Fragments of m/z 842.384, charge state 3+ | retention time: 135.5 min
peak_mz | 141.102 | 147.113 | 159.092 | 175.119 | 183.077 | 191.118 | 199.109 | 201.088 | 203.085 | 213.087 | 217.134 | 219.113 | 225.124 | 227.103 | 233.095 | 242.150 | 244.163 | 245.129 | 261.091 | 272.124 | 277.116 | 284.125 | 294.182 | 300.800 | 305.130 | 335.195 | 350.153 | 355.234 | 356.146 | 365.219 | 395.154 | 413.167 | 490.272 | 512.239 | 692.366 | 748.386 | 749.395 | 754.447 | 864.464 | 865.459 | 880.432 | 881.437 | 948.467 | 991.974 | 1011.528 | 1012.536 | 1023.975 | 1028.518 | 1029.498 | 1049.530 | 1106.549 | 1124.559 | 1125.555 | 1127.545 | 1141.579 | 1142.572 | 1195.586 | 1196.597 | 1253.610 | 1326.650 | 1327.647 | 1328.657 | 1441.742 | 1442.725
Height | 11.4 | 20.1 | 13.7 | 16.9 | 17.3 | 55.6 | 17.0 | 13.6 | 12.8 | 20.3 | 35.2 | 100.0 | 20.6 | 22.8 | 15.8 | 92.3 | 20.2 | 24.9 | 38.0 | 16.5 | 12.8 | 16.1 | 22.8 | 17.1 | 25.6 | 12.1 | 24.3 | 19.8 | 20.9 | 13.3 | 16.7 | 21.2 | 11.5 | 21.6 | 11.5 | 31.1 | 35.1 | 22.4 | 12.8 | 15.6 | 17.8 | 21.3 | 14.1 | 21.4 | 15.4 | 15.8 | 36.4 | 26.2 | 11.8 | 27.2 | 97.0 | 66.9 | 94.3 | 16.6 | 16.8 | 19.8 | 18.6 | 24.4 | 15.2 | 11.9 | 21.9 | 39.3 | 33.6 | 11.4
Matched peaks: 147.113 y(1); 191.118 a(2); 219.113 b(2); 294.182 y(2); 350.153 b(3); 365.219 y(3); 991.974 y(17)-CH4SO++; 1023.975 y(17)++
Best hit: FAMEPEEFDSDALREFVM(ox)AFK (90%)
PTMs: oxidation on M18
Formula: C114H165N25O36S2
Monoisotopic mass: 2524.1290 Da
Bonds covered: 6 of 20
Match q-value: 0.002
Protein match: Protein disulfide-isomerase A4 (Pdia4, A6K0C9)
Residues: 484-504
Order not fixed by the main ion series: F1-A2, P5-M18

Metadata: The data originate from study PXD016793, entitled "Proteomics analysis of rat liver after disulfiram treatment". Taxon: Rattus norvegicus. The peptides result from digestion with trypsin. Fragment spectra were generated by HCD and measured on Q Exactive.